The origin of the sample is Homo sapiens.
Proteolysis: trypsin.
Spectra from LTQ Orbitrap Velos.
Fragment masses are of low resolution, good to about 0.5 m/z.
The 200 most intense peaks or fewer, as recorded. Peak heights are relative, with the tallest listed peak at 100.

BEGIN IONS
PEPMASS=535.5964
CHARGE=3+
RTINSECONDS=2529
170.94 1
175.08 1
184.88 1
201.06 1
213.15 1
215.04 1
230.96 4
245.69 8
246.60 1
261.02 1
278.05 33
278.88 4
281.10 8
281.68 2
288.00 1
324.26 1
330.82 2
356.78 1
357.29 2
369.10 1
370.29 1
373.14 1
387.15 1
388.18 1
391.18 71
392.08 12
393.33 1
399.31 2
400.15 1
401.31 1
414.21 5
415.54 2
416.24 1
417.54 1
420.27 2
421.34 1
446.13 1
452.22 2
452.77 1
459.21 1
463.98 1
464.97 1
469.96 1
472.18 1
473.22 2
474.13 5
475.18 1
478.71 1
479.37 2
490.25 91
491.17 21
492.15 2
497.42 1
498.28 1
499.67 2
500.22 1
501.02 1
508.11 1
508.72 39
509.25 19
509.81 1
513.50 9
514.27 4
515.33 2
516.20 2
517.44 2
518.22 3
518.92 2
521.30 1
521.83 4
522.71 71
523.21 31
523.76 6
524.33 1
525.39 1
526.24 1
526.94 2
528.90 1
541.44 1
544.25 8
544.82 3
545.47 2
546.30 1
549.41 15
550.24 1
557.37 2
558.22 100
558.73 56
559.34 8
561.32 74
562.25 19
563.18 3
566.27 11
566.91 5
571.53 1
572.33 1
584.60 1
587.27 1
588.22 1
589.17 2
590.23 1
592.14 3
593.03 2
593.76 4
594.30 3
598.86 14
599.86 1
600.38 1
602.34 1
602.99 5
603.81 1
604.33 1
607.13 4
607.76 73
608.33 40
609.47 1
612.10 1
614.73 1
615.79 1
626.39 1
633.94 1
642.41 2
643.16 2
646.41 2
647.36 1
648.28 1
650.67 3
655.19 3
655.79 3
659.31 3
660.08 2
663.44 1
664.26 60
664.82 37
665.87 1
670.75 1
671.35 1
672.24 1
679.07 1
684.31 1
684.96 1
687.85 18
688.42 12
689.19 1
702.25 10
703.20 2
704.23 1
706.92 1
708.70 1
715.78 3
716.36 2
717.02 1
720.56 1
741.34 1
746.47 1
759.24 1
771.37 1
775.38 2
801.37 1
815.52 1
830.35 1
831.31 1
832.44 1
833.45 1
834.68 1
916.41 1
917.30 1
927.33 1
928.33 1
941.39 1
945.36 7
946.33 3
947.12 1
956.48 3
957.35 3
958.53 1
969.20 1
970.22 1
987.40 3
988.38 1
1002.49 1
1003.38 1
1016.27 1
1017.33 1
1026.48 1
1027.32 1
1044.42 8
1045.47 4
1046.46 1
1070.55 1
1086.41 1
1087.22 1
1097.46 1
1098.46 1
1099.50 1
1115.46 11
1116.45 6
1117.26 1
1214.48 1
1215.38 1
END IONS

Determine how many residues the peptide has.
Residues: 14.

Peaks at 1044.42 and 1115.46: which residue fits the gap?
They sit 71.04 apart, and that matches alanine (A) (residue mass 71.04).

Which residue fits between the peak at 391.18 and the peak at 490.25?
With a residue mass of 99.07, valine (V) matches the gap of 99.07.

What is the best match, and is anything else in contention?
1. DDGWDIKDVAVLCR - 99%

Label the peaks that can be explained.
{"230.96": "b2+", "245.69": "y4++", "278.05": "y2+", "281.10": "y5++", "330.82": "y6++", "391.18": "y3+", "392.08": "y3+ iso1", "474.13": "b4+", "475.18": "b4+ iso1", "490.25": "y4+", "491.17": "y4+ iso1", "508.72": "y9++", "522.71": "b9++", "544.25": "y5-NH3+", "549.41": "b10-H2O++", "558.22": "b10++", "561.32": "y5+", "562.25": "y5+ iso1", "566.27": "y10++", "598.86": "b11-H2O++", "607.76": "b11++", "659.31": "y11++", "664.26": "b12++", "687.85": "y12++", "702.25": "b6+", "703.20": "b6+ iso1", "715.78": "b13++", "775.38": "y7+", "945.36": "b8+", "946.33": "b8+ iso1", "1044.42": "b9+", "1045.47": "b9+ iso1", "1115.46": "b10+", "1116.45": "b10+ iso1"}

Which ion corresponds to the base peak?
That's b10++ at m/z 558.22, in other words the first 10 residues (DDGWDIKDVA), charge 2+.